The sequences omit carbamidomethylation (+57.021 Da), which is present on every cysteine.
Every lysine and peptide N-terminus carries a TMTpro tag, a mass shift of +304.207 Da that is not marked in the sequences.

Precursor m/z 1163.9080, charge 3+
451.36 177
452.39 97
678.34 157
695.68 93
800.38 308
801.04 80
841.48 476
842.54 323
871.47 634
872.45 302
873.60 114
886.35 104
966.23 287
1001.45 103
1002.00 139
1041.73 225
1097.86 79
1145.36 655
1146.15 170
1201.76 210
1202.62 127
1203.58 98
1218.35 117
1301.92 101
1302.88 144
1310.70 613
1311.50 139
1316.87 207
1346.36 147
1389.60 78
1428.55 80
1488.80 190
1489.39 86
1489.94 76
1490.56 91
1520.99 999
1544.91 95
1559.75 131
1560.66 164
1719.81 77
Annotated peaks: y1 = 451.36, y3 = 678.34, y4 = 841.48, y6 = 1041.73, y7 = 1201.76, y9 = 1428.55, y13^2+ = 886.35, y14^2+ = 966.23, y15^2+ = 1002.00, y19^2+ = 1218.35, b4 = 800.38, b5 = 871.47, b10 = 1389.60, b11 = 1488.80, b12 = 1559.75, b13 = 1719.81, b19^2+ = 1145.36, y4 iso1 = 842.54, b5 iso1 = 872.45, y7 iso1 = 1202.62
Possible peptides: {"TCAYAPSGNYVACGGLDNICSIYNLK": "99%"}
Chemical formula: C139[13C]14H239N35[15N]4O47S3
Monoisotopic mass: 3488.7024 Da
Precursor mass error: -0.1 ppm
Explained intensity: 56%
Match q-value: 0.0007

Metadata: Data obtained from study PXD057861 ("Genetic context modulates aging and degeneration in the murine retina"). Biological source: Mus musculus. Sample conditions: material: retina; mixed conditions: nine mouse strains at 4, 12 and 18 months, both sexes, plus pooled carrier channel. Digestion was done with trypsin. Instrument: Orbitrap Eclipse; fragmentation: CID. Fragments were measured at unit resolution, so match them within 0.5 m/z.